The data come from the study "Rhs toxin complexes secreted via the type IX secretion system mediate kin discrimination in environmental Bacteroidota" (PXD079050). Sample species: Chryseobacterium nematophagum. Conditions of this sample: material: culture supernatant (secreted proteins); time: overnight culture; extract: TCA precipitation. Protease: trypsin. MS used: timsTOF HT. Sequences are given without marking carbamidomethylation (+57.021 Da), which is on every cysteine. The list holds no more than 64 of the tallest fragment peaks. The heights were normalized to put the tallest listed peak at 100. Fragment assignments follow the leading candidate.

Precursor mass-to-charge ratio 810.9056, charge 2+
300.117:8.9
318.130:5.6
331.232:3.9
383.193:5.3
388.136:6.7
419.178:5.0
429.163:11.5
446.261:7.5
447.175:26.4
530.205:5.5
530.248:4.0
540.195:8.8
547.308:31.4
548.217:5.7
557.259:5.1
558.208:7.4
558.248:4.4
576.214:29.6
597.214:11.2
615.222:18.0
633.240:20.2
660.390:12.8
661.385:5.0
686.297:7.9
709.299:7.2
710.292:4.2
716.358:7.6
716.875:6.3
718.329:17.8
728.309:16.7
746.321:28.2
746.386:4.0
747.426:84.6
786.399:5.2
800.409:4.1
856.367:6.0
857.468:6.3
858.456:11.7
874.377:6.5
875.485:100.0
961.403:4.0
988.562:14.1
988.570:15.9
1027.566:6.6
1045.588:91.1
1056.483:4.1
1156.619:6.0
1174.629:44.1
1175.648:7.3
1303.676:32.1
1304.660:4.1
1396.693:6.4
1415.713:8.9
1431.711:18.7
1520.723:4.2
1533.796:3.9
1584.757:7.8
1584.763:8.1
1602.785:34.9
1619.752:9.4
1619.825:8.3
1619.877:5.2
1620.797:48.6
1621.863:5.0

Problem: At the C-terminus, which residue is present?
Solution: Lysine, K.

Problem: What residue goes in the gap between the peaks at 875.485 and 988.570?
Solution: The observed gap, 113.085, agrees with the residue mass of leucine or isoleucine (L/I), 113.084.

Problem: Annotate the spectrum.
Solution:
300.117	b3-H2O
318.130	b3
331.232	y3
388.136	EEE internal
419.178	a4
429.163	b4-H2O
446.261	y4
447.175	b4
547.308	y5
548.217	a5
558.208	b5-H2O
576.214	b5
615.222	b6-H2O
633.240	b6
660.390	y6
718.329	a7
728.309	b7-H2O
746.321	b7
747.426	y7
856.367	b8-H2O
857.468	y8-H2O
858.456	y8-NH3
874.377	b8
875.485	y8
961.403	b9
988.570	y9
1027.566	y10-H2O
1045.588	y10
1056.483	b10-H2O
1156.619	y11-H2O
1174.629	y11
1303.676	y12
1620.797	prec

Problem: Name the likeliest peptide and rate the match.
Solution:
1. STEEEGIQSITDALK | confident

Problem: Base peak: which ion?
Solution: Peak at m/z 875.485, assigned y8: the last 8 residues (QSITDALK), charge 1+.

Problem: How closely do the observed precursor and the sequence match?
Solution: Error in ppm: +4.7 (calculated m/z 810.9018).

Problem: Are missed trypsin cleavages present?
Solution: Zero.